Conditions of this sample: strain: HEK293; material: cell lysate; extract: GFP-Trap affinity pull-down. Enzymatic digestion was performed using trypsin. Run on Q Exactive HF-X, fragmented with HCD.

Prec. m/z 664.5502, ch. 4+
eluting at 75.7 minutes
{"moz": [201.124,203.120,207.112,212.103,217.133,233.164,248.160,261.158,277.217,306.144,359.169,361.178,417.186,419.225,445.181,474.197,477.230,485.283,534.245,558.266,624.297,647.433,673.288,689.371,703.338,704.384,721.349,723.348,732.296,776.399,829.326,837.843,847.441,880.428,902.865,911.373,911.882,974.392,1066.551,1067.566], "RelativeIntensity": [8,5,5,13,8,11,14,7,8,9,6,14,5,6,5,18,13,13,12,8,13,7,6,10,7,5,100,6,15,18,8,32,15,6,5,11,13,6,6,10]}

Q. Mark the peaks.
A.
- 721.349: y7
- 837.843: b14++
- 474.197: DPNF internal
- 732.296: b12++
- 361.178: y7++
- 248.160: y2
- 911.882: b15++ M+1
- 212.103: PN internal
- 624.297: y6
- 477.230: y5
- 233.164: FI-CO internal
- 911.373: b15++
- 829.326: b14-NH3++
- 558.266: b5
- 261.158: FI internal
- 703.338: y7-H2O
- 974.392: b8
- 673.288: b6
- 359.169: PNF internal
- 445.181: b4
- 417.186: a4
- 902.865: b15-NH3++

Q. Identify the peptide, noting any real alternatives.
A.
  GSYHLDWDKMDDPNFIPFGGDTK (almost certain)

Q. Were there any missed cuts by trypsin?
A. The count is 1, after K9.